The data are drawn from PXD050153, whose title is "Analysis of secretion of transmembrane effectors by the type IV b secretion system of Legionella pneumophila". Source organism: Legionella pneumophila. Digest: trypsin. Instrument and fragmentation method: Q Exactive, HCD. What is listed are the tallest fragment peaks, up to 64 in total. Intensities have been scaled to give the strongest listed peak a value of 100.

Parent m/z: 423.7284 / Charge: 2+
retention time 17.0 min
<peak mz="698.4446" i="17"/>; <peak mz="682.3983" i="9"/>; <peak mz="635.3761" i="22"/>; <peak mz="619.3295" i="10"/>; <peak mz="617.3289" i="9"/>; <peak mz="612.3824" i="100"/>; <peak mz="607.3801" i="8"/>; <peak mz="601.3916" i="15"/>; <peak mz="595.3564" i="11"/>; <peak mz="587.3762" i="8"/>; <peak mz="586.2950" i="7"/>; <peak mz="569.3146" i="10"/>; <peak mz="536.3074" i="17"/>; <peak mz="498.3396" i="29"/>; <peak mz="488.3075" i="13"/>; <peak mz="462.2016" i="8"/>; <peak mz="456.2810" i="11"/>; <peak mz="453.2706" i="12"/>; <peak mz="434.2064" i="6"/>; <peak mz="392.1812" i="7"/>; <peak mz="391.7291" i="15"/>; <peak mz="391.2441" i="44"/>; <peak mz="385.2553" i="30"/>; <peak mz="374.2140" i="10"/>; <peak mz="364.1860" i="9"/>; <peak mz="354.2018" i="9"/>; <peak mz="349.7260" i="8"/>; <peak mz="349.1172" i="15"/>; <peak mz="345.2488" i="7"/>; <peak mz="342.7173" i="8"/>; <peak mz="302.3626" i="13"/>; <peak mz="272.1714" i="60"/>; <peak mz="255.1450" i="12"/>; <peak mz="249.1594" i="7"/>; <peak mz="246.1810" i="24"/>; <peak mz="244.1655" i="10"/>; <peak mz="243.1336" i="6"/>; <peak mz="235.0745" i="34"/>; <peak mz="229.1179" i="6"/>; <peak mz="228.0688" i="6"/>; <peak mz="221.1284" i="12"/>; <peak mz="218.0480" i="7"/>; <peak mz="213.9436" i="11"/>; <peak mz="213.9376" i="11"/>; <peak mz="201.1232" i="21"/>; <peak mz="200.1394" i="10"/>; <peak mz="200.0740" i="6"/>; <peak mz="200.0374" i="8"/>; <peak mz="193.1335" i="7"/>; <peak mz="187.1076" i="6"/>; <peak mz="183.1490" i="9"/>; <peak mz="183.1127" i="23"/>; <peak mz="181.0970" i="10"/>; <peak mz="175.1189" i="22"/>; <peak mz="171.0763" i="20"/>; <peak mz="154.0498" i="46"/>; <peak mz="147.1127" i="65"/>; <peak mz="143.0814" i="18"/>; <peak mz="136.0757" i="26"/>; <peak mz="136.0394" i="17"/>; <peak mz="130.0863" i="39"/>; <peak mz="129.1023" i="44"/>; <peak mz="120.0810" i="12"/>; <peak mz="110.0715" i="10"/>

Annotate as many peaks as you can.
171.0763 is b(2)-CH4SO, 175.1189 is y(1), 235.0745 is b(2), 255.1450 is y(2)-NH3, 272.1714 is y(2), 349.1172 is b(3), 385.2553 is y(3), 391.7291 is p-CH4SO++, 434.2064 is a(4), 462.2016 is b(4), 498.3396 is y(4), 595.3564 is y(5)-NH3, 612.3824 is y(5)

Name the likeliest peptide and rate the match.
SM[Oxidation]NLIPR (0.99)

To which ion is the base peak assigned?
That's y(5) at m/z 612.3824, in other words the last 5 residues (NLIPR), charge 1+.

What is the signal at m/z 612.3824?
m/z 612.3824 = y(5); the last 5 residues (NLIPR), charge 1+.